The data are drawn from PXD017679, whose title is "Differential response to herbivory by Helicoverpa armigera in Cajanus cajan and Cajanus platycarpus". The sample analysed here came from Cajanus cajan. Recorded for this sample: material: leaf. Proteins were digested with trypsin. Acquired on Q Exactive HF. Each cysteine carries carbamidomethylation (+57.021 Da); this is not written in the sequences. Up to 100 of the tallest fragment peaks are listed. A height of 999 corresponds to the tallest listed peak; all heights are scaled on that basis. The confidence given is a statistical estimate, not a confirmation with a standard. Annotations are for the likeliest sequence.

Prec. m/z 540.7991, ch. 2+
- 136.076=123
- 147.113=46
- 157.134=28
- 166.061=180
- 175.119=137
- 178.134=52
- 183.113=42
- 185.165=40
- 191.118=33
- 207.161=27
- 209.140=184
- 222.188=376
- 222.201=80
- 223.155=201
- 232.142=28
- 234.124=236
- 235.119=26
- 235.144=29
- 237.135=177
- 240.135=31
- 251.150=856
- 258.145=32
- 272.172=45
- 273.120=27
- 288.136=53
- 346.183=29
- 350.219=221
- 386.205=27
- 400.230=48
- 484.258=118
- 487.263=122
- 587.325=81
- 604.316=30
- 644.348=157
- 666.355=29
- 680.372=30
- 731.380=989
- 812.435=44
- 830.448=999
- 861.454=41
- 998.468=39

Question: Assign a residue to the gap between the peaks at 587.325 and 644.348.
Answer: Delta = 57.023; match: glycine (G) (residue mass 57.021).

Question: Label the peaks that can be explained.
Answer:
mz,ion
175.119,y1
232.142,y2
346.183,y4
587.325,y7
644.348,y8
731.380,y9
830.448,y10
484.258,y11^2
251.150,b2
350.219,b3
812.435,y10-H2O
604.316,b7-H2O
223.155,a2
209.140,HV-CO internal
237.135,HV internal
273.120,SGGA internal

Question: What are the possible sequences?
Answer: LHVSGGALGGGR
Confidence in the match: confident
Runners-up: none in contention

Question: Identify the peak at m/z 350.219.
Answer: m/z 350.219 is identified as b3, representing the first 3 residues (LHV), charge 1+.

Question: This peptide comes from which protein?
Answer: Serine/threonine-protein phosphatase (KK1_039652, A0A151R954), residues 417 to 428; the same sequence is also encoded elsewhere (other genes: 1).